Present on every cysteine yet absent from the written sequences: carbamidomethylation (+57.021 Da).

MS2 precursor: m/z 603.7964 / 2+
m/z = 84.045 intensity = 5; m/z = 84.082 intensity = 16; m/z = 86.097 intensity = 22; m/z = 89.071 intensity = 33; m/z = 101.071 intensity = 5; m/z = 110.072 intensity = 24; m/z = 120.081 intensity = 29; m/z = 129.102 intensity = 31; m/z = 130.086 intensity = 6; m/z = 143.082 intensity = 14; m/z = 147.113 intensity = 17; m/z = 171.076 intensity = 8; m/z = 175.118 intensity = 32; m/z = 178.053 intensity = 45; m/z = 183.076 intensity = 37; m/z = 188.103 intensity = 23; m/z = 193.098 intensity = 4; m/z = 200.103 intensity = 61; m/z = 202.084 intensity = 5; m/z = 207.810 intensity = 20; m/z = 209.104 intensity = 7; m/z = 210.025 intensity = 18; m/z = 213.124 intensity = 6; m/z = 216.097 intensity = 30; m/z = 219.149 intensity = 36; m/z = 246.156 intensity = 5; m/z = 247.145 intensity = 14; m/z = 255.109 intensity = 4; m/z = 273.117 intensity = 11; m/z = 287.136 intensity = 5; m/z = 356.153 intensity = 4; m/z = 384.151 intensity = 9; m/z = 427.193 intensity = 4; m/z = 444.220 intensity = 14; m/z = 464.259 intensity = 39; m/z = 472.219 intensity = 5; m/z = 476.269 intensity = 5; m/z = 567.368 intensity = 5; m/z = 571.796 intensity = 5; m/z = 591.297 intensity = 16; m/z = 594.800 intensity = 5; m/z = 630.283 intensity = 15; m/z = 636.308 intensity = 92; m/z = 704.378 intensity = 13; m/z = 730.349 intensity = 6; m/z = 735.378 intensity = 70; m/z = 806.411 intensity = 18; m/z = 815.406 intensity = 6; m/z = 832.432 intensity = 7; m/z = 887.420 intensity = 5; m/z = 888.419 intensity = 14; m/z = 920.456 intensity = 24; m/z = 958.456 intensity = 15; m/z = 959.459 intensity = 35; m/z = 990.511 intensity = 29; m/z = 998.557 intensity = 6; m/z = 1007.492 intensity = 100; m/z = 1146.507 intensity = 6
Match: AQSNAVGDAFAR
Probability correct: 99%
Modified residues: none
Formula: C50H79N17O18
Share of listed intensity explained: 53%
Bond coverage: 8 of 11
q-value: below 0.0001
Stretches of unproven order: A1-Q2, G7-D8, A9-F10
Assigned peaks: 84.045 -> Q-NH3 immonium, 101.071 -> Q immonium, 120.081 -> F immonium, 175.118 -> y_1, 183.076 -> b_2-NH3, 188.103 -> internal QS-CO, 200.103 -> b_2, 202.084 -> internal SN, 216.097 -> internal QS, 246.156 -> y_2, 255.109 -> internal SNA-H2O, 273.117 -> internal SNA, 287.136 -> b_3, 384.151 -> b_4-NH3, 464.259 -> y_4, 472.219 -> b_5, 636.308 -> y_6, 735.378 -> y_7, 806.411 -> y_8, 920.456 -> y_9, 1007.492 -> y_10
Further peaks fit a co-eluting peptide: FVAGTVGEPGDR [z=2] - 247.145 -> b_2, 444.220 -> y_4, 630.283 -> y_6, 887.420 -> y_9, 958.456 -> y_10

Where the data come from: organism=Amycolatopsis mediterranei S699. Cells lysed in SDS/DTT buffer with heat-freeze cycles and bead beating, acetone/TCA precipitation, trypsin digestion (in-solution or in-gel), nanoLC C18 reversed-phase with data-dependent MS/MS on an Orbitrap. Sample conditions: material: cells. Enzyme: trypsin. Acquired on Q Exactive.